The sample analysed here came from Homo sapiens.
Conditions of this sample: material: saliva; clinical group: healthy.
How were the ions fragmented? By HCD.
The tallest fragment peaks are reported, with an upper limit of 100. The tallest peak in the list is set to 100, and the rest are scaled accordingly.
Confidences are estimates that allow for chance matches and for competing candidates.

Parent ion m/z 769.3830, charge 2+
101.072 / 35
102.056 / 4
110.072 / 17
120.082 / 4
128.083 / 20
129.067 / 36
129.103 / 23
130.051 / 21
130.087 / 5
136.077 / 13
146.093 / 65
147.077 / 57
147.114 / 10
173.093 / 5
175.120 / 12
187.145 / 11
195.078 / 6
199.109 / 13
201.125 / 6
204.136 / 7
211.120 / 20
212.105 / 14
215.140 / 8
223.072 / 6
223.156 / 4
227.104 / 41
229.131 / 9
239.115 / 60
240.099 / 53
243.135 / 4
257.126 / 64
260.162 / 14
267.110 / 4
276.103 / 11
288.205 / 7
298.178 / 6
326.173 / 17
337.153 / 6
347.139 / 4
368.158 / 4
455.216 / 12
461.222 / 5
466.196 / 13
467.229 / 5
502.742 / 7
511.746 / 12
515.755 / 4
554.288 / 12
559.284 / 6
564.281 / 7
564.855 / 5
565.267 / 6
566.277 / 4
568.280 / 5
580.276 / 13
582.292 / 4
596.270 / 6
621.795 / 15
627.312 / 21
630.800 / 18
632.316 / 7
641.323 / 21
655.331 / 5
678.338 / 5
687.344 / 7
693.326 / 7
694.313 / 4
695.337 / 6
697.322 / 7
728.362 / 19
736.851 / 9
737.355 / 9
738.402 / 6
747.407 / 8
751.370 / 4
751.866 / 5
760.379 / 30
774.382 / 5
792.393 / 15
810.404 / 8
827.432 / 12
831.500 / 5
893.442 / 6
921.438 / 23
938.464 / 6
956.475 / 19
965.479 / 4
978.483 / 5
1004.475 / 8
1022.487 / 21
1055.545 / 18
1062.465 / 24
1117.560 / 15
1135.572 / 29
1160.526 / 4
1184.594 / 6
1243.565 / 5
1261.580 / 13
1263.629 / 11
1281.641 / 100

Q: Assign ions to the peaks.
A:
m/z 1281.641: y11
m/z 257.126: b2
m/z 239.115: b2-H2O
m/z 147.077: y1
m/z 240.099: b2-NH3
m/z 227.104: internal PE
m/z 129.067: y1-H2O
m/z 101.072: a1
m/z 760.379: prec-H2O++
m/z 641.323: y11++
m/z 627.312: y5
m/z 130.051: y1-NH3
m/z 728.362: y6
m/z 956.475: y8
m/z 630.800: b11-H2O++
m/z 1055.545: y9
m/z 326.173: internal PEV
m/z 110.072: Imm-H
m/z 792.393: b7-H2O
m/z 260.162: y2
m/z 199.109: internal PE-CO
m/z 466.196: b4-NH3
m/z 1261.580: b11-NH3
m/z 580.276: b10-H2O++
m/z 827.432: y7
m/z 455.216: internal PEVE
m/z 554.288: internal PEVEV
m/z 1263.629: y11-H2O
m/z 187.145: internal TL-CO
m/z 229.131: a2
m/z 215.140: internal TL
m/z 810.404: b7
m/z 693.326: b6-H2O
m/z 687.344: b12-H2O++
m/z 632.316: y11-H2O++
m/z 564.281: b5-H2O
m/z 201.125: internal VT
m/z 1184.594: y10
m/z 938.464: y8-H2O
m/z 337.153: b3-NH3
m/z 565.267: b5-NH3
m/z 893.442: b8-H2O
m/z 655.331: internal PEVEVT
m/z 467.229: internal EVTH
m/z 243.135: y2-NH3
m/z 368.158: internal THE
m/z 1160.526: b10-NH3
m/z 582.292: b5
m/z 267.110: internal HE
m/z 515.755: b9-H2O++
m/z 694.313: b6-NH3
m/z 102.056: Imm-E

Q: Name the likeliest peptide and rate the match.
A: QQPEVEVTHETLQ [99%]